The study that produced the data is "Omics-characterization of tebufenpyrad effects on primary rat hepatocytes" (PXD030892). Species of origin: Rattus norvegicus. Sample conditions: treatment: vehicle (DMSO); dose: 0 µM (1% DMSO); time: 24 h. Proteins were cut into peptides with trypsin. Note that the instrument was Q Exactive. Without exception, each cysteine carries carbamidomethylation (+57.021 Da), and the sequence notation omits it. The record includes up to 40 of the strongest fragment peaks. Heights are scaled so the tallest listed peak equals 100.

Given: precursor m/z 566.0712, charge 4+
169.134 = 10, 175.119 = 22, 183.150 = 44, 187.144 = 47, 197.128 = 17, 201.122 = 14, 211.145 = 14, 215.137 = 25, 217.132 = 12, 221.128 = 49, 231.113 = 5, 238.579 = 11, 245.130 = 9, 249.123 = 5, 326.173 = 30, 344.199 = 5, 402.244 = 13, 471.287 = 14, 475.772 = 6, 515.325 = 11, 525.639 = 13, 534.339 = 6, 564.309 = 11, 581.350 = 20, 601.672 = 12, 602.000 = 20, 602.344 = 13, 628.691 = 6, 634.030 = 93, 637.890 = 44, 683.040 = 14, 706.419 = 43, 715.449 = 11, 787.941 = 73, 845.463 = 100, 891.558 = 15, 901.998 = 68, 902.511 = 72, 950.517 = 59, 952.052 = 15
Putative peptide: LTFPLDYHLNRPFIFVLR
Certainty: firm
Runners-up: nothing close
Elemental formula: C111H165N27O24
Theoretical neutral mass: 2260.2521 Da
Intensity explained: 81%
From protein: Alpha-2 antiplasmin (Serpinf1, Q68G45)
Protein's organism: Rattus norvegicus
Precursor neutral mass: 2260.256 Da
Order not shown by the fragments: L1-T2, N10-R11, P12-I14, F15-L17
Marked peaks: y1+ (175.12); y4+ (534.34); y7+ (891.56); y9++ (581.35); y10++ (637.89); y11++ (706.42); y11+++ (471.29); y12++ (787.94); y12+++ (525.64); y13++ (845.46); y14++ (902.00); y14+++ (601.67); y15++ (950.52); y15+++ (634.03); y15++++ (475.77); y16+++ (683.04); b2+ (215.14); b2-H2O+ (197.13); b3-H2O+ (344.20); a2+ (187.14); int(PL-CO) (183.15); int(PL) (211.15); int(FP-CO) (217.13); int(TF-CO) (221.13); int(TF-H2O) (231.11); int(FP) (245.13); int(TF) (249.12); int(PLD) (326.17)